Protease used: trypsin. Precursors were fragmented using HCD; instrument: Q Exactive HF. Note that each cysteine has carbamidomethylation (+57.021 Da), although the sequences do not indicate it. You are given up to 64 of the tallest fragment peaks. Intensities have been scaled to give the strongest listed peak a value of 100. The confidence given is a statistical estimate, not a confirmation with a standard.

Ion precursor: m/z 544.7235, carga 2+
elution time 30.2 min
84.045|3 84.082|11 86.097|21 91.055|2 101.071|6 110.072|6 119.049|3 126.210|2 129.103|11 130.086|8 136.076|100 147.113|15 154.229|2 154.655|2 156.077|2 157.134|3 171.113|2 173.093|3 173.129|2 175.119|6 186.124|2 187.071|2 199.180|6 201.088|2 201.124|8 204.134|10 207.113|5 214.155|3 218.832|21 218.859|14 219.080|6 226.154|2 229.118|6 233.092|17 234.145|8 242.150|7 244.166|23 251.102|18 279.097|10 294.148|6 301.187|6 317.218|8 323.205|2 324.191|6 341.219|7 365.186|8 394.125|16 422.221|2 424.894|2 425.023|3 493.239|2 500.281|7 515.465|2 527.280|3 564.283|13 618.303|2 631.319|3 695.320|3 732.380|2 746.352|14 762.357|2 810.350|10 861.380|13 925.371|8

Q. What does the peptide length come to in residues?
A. 9 residues.

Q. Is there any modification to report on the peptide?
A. Yes; oxidation on M8.

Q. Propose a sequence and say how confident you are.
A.
  YDDMAQAM(ox)K, 0.99

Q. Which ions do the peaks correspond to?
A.
| m/z | ion |
|---|---|
| 84.05 | imm. Q-NH3 |
| 84.08 | imm. K-NH3 |
| 101.07 | imm. Q |
| 129.10 | y1-H2O |
| 130.09 | y1-NH3 |
| 136.08 | imm. Y |
| 147.11 | y1 |
| 219.08 | AM(ox) internal |
| 251.10 | a2 |
| 279.10 | b2 |
| 294.15 | y2 |
| 301.19 | y3-CH4SO |
| 365.19 | y3 |
| 394.13 | b3 |
| 493.24 | y4 |
| 500.28 | y5-CH4SO |
| 564.28 | y5 |
| 631.32 | y6-CH4SO |
| 695.32 | y6 |
| 746.35 | y7-CH4SO |
| 810.35 | y7 |
| 861.38 | y8-CH4SO |
| 925.37 | y8 |

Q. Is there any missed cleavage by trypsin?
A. There are none.

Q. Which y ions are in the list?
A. y1, y2, y3, y4, y5, y6, y7 and y8.

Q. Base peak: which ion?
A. The signal at m/z 136.076 is annotated imm. Y: the immonium ion of tyrosine.